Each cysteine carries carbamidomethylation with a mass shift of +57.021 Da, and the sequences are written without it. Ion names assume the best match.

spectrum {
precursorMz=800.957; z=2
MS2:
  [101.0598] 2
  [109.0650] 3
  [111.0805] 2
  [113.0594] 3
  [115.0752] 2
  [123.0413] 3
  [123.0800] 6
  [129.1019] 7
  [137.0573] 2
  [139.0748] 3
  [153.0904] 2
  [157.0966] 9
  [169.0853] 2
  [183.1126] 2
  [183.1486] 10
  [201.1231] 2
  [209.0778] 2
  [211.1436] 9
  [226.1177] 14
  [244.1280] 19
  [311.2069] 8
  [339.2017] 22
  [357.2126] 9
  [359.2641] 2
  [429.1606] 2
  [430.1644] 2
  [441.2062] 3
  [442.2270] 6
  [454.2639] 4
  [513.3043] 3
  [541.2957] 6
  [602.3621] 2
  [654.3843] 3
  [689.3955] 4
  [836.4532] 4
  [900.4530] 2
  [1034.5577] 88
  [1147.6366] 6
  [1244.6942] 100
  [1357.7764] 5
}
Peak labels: 602.3621 -> y5; 689.3955 -> y6 +S; 836.4532 -> y7 +F; 1034.5577 -> y9 +PT; 1147.6366 -> y10 +L; 1244.6942 -> y11 +P; 1357.7764 -> y12 +L; 157.0966 -> b1 +[Carbamyl]-I; 244.1280 -> b2 +S; 357.2126 -> b3 +L; 454.2639 -> b4 +P; 226.1177 -> b2-H2O; 339.2017 -> b3-H2O; 129.1019 -> a1; 183.1126 -> SL-H2O internal; 183.1486 -> LP-CO internal; 201.1231 -> SL internal; 211.1436 -> LP internal
Likeliest peptide: [Carbamyl]-ISLPLPTFSSLNLR
Match probability: 90%
Monoisotopic mass: 1599.8984 Da
Protein match: Vimentin (Vim, P20152)
Position in protein: 411-424
Order not shown by the fragments: P6-T7, S10-R14

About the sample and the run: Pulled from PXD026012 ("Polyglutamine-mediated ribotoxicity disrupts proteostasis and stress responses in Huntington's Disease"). Species in the dataset: Homo sapiens and Mus musculus. Sample conditions: method: HCD, Orbitrap MS/MS peak list (MaxQuant). The protein sample was treated with trypsin for digestion. Fragment peaks have been charge-reduced to 1+ wherever their charge could be determined.